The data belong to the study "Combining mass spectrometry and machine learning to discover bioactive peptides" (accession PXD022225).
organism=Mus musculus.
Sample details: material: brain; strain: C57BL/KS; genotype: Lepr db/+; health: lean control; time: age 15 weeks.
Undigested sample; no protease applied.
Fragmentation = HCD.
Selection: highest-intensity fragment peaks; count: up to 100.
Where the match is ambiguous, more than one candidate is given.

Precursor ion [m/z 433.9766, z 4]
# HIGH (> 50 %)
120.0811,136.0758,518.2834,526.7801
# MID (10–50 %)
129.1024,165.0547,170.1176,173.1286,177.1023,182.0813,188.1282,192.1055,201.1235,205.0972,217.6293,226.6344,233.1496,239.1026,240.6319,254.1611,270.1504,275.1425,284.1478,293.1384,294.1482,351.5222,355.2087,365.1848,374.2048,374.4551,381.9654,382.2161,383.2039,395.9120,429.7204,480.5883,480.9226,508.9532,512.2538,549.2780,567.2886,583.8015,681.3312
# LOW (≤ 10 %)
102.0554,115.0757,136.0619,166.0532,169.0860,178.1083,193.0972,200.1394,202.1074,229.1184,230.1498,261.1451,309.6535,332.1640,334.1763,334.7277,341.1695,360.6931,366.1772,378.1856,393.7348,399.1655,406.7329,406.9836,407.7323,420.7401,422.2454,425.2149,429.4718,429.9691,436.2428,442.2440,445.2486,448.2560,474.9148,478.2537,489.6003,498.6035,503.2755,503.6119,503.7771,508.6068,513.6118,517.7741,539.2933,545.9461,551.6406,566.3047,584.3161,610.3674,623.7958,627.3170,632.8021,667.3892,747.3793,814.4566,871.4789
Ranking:
  PREPSNPDRLKGFGY, 0.99
Chemical formula: C77H117N23O23
Monoisotopic mass: 1731.8693 Da
Precursor mass error: +4.6 ppm
Explained intensity: 47%
Bonds covered: 10 of 14
Protein: Eukaryotic translation initiation factor 4B (Eif4b, Q8BGD9)
Protein's organism: Mus musculus
Neutral mass: 1731.877 Da
Residues the ladder does not order: R9-F13
Explained peaks:
m/z 182.0813: y1+ +Y
m/z 239.1026: y2+ +G
m/z 420.7401: y7++
m/z 478.2537: y8++ +D
m/z 526.7801: y9++ +P
m/z 351.5222: y9+++
m/z 583.8015: y10++ +N
m/z 627.3170: y11++ +S
m/z 545.9461: y14+++ +REP
m/z 254.1611: b2+ +PR
m/z 383.2039: b3+ +E
m/z 192.1055: b3++
m/z 240.6319: b4++ +P
m/z 567.2886: b5+ +S
m/z 284.1478: b5++
m/z 681.3312: b6+ +N
m/z 341.1695: b6++
m/z 334.1763: y6-NH3++
m/z 517.7741: y9-H2O++
m/z 366.1772: b3-NH3+
m/z 549.2780: b5-H2O+
m/z 275.1425: b5-H2O++
m/z 332.1640: b6-H2O++
m/z 355.2087: a3+
m/z 539.2933: a5+
m/z 429.4718: p-H2O++++
m/z 429.7204: p-NH3++++
m/z 177.1023: int. GF-CO
m/z 205.0972: int. GF
m/z 610.3674: int. PDRLK
m/z 667.3892: int. PDRLKG
m/z 102.0554: Imm-E
m/z 120.0811: Imm-F
m/z 136.0758: Imm-Y
m/z 429.9691: p-NH3++++ iso1